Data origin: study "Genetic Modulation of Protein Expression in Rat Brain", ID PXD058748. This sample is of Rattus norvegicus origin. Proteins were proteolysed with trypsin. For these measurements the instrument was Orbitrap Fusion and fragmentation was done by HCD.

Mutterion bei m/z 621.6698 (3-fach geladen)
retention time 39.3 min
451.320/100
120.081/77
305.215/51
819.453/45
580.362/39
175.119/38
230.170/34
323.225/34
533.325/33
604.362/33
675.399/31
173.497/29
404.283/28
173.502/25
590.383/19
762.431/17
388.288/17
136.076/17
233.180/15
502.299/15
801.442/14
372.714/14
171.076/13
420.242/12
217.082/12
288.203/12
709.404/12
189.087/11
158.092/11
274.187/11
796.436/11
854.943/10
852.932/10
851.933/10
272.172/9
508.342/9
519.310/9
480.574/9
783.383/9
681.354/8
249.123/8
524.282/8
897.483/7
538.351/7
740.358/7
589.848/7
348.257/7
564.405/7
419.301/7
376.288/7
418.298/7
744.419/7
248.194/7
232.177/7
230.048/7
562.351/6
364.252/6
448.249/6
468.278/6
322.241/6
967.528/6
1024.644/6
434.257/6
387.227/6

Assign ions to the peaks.
y1 +K[TMTpro] = 451.320, y2 +E = 580.362, y3 +E = 709.404, y4 +S = 796.436, y5 +T = 897.483, b1 +[TMTpro]-V = 404.283, b2 +E = 533.325, b3 +A = 604.362, b4 +A = 675.399, b5 +S = 762.431, b6 +G = 819.453, y2-H2O = 562.351, b5-H2O = 744.419, b6-H2O = 801.442, a1 = 376.288, internal TS-H2O = 171.076, internal TS = 189.087, internal SE = 217.082, internal FT = 249.123, Imm-F = 120.081, cleaved tag = 305.215

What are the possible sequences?
- [TMTpro]-VEAASGFTSEEK[TMTpro], almost certain, 99%

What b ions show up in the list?
b1, b2, b3, b4, b5 and b6.

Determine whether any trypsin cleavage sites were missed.
Count: 0.